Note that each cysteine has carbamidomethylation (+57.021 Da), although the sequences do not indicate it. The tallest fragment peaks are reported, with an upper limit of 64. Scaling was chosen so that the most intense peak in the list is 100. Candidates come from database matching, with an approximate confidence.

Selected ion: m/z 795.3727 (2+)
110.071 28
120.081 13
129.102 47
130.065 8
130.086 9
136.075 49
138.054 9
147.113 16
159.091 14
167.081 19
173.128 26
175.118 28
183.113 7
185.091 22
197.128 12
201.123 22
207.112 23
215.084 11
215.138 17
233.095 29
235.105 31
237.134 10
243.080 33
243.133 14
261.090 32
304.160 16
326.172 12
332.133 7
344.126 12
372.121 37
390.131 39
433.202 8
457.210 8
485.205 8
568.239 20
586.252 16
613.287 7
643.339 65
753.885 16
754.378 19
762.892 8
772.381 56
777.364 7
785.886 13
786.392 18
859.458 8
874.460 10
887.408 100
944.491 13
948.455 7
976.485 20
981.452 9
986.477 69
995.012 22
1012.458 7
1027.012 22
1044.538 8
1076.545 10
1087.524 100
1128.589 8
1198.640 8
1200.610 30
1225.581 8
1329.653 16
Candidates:
1. EMELTVDEPIEER (99%)
Mods: none | Chemical formula: C66H108N16O27S | Calculated mass: 1588.7291 Da | Error: +1.1 ppm | Matched intensity: 57% | Neutral mass: 1588.731 Da
Assigned peaks: 173.128 [int(TV-CO)], 175.118 [y1], 183.113 [int(TV-H2O)], 197.128 [int(LT-H2O)], 201.123 [int(TV)], 215.138 [int(LT)], 233.095 [a2], 243.080 [b2-H2O], 243.133 [int(EL)], 261.090 [b2], 304.160 [y2], 372.121 [b3-H2O], 390.131 [b3], 433.202 [y3], 485.205 [b4-H2O], 586.252 [b5-H2O], 643.339 [y5], 754.378 [y6-H2O], 772.381 [y6], 887.408 [y7], 986.477 [y8], 1087.524 [y9], 1200.610 [y10], 1329.653 [y11]

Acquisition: The sample was prepared from Nasonia vitripennis. Proteolysis: trypsin. Tandem mass spectra were obtained on Q Exactive HF.